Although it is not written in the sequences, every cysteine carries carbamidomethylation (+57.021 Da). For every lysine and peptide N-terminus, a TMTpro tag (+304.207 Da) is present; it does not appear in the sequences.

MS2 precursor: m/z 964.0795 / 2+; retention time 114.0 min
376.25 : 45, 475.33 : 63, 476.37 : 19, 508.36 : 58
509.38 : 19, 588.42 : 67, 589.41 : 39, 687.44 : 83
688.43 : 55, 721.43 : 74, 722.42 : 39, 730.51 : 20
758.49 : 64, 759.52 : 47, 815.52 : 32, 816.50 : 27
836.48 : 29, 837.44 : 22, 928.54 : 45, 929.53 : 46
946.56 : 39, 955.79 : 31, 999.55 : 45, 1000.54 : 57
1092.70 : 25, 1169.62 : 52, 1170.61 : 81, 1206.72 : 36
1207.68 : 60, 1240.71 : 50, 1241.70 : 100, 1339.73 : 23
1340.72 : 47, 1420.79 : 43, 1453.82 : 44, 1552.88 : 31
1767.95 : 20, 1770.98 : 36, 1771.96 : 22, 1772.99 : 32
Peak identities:
ion	m/z
y2	508.36
y4	721.43
y5	836.48
y6	999.55
y8	1169.62
y9	1240.71
y10	1339.73
b1	376.25
b2	475.33
b3	588.42
b4	687.44
b5	758.49
b6	815.52
b7	928.54
b9	1206.72
a5	730.51
b2 M+1	476.37
y2 M+1	509.38
y4 M+1	722.42
Candidate sequences:
1) AVLVAGLYDNVGK: high
PTMs: only the fixed ones; Theoretical neutral mass: 1926.1435 Da; Error: +0.5 ppm; Protein: ATP-dependent RNA helicase DHX29 (DHX29, Q7Z478); Species: Homo sapiens; Order not shown by the fragments: N10-V11, G12-K13

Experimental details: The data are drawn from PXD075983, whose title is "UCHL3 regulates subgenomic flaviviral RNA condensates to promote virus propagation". Derived from Homo sapiens. Sample conditions: strain: HEK293; material: streptavidin pulldown of cell lysate; extract: biotinylated proteins (BASU proximity labelling, streptavidin enrichment); mixed conditions: ZIKV sfRNA-BoxB or control RNA motif, Zika virus or mock infection. Cleavage enzyme: trypsin. Fragmentation was carried out by CID, with Q Exactive HF as the instrument. Fragment masses are of low resolution, good to about 0.5 m/z.